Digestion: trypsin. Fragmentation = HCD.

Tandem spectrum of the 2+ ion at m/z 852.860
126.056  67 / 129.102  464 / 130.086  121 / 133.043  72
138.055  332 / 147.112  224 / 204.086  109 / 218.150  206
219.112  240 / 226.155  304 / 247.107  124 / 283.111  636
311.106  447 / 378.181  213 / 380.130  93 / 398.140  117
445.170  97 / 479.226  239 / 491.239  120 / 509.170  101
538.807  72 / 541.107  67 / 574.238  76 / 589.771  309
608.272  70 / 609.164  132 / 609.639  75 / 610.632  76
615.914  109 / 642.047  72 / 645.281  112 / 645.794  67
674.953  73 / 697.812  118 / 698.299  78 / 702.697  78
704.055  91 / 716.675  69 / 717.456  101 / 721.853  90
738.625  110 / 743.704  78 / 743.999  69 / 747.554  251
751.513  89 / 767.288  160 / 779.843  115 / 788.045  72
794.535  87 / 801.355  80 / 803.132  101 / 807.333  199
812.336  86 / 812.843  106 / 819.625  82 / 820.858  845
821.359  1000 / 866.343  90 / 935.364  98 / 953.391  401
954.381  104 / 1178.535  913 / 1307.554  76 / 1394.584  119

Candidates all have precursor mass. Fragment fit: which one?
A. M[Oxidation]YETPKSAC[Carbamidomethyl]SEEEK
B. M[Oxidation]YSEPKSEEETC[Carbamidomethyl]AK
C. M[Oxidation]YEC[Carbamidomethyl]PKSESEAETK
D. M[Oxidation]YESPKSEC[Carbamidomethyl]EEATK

Candidate B. Totals of matched b and y ions: 4 for A, 14 for B, 4 for C and 8 for D.

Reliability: 0.99
Peak annotations:
821.359,b7-H2O
1178.535,y10
820.858,precursor-CH4SO^2
283.111,a2
129.102,y1-H2O
311.106,b2
953.391,y8
589.771,y10^2
226.155,int PK
479.226,y4
147.112,y1
378.181,y3
218.150,y2
247.107,b2-CH4SO
130.086,y1-NH3
1394.584,y12
697.812,y12^2
398.140,b3
645.281,y11-H2O^2
509.170,b4-H2O
935.364,y8-H2O
380.130,b3-H2O
866.343,y7
1307.554,y11
133.043,imm(C(cam))
608.272,y5